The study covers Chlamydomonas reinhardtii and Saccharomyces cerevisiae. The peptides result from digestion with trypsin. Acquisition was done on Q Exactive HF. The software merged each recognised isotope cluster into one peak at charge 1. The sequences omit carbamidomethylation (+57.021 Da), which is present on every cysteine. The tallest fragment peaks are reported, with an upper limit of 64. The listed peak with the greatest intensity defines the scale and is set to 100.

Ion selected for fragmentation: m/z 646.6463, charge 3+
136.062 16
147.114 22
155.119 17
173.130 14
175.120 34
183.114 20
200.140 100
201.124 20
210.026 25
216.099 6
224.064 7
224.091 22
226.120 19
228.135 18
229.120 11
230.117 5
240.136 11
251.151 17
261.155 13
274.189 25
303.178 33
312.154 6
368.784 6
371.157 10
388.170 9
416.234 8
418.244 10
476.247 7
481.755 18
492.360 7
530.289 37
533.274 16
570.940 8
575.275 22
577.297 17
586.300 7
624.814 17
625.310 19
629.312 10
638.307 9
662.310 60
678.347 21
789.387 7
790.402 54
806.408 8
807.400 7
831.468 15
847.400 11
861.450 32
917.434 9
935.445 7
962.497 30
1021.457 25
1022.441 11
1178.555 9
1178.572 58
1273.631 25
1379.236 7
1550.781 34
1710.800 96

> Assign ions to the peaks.
- a(2), 200.140
- y(14), 1710.800
- y(13), 1550.781
- y(1), 147.114
- y(6), 678.347
- b(2), 228.135
- y(5), 577.297
- y(2), 261.155
- y(14)-NH3^2, 847.400
- y(8)-H2O, 917.434
- b(3), 388.170
- y(14)^3, 570.940
- y(7), 806.408
- y(7)-NH3, 789.387
- y(8), 935.445
- y(4), 476.247
- y(4)-NH3^2, 230.117

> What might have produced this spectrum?
NLCTEKEKEQTTSQNK (confidence 99%)